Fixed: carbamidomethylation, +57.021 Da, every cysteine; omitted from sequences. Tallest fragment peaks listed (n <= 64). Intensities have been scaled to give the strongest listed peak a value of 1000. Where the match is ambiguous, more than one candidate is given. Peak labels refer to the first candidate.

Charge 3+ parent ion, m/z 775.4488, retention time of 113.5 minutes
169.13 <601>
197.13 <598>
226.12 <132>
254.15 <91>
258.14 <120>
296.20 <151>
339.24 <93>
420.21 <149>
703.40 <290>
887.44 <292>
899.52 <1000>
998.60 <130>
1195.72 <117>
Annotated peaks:
169.13	internal PV-CO
197.13	internal PV
226.12	internal GAP
254.15	internal PVG
258.14	b3
296.20	internal PVV
420.21	y4
703.40	y7
899.52	y9
998.60	y10
Possible peptides:
* TGVAFLALQTGAPVVPVGLIGTDK, 0.60
* none of these, 0.40
Observed mass: 2323.325 Da

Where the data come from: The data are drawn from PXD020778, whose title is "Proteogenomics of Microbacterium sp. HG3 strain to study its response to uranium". This one is from Microbacterium sp. Recorded for this sample: strain: HG3. The sample was digested using trypsin. Analysis was carried out on Q Exactive HF.